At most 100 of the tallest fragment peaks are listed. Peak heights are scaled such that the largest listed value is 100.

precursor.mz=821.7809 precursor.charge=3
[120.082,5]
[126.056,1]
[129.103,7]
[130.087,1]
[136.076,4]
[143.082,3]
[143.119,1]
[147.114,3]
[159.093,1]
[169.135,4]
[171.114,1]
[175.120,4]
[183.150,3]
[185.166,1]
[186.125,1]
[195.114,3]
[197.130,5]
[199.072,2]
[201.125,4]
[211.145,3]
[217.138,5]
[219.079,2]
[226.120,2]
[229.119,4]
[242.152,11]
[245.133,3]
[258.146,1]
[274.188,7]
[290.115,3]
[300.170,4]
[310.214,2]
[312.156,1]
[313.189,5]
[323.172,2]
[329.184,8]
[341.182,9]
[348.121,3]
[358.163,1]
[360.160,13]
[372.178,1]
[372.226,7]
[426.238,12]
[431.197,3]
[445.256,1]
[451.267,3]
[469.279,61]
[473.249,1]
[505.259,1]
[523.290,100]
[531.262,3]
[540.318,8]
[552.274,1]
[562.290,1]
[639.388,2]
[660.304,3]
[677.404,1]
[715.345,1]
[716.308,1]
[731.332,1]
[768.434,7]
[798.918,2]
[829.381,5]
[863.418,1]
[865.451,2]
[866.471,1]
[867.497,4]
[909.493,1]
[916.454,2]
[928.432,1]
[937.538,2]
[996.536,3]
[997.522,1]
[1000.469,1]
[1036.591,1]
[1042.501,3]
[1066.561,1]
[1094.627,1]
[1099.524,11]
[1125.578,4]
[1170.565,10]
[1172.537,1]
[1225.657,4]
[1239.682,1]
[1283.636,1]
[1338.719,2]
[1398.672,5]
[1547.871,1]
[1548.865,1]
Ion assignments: y1+ +K at 147.114; y3+ +PQ at 372.226; y4+ +P at 469.279; y5+ +A at 540.318; y6+ +V at 639.388; y7+ +E at 768.434; y8+ +V at 867.497; y9+ +E at 996.536; y10+ +E at 1125.578; y14+ at 1547.871; b2+ +AA at 143.082; b3+ +V at 242.152; b4+ +A at 313.189; b5+ +W[Dioxidation] at 531.262; b6+ +E at 660.304; b7+ +A at 731.332; b9+ +GK at 916.454; b12+ +PLV at 1225.657; b13+ +I at 1338.719; b15++ +EE at 798.918; y1-H2O+ at 129.103; y1-NH3+ at 130.087; y2-NH3+ at 258.146; y4-H2O+ at 451.267; y5-NH3+ at 523.290; int(AV-CO) at 143.119; int(AV) at 171.114; int(PL-CO) at 183.150; int(GK) at 186.125; int(PP) at 195.114; int(EV-CO) at 201.125; int(PL) at 211.145; int(PQ) at 226.120; int(EV) at 229.119; int(AW[Dioxidation]) at 290.115; int(PLV) at 310.214; int(PPQ) at 323.172; int(W[Dioxidation]E) at 348.121; int(EEV) at 358.163; int(IEE) at 372.178; imm. W at 159.093; y14+ M+1 at 1548.865
Proposed peptide: AAVAW[Dioxidation]EAGKPLVIEEVEVAPPQK, fairly confident, 90%
Modified residues: dioxidation on W5; Theoretical neutral mass: 2462.3057 Da; Share of listed intensity explained: 65%; Bond coverage: 17 of 22; Residues whose order the peaks leave open: G8-K9, P10-V12, P21-Q22

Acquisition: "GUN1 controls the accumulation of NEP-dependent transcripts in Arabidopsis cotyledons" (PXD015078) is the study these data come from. This sample is of Arabidopsis thaliana origin. Experimental condition: strain: Col-0; genotype: wild type; material: seedlings (cotyledons); treatment: lincomycin; time: 6 days after sowing; extract: soluble protein fraction. Peptides were produced with trypsin as the protease. Which instrument? Q Exactive.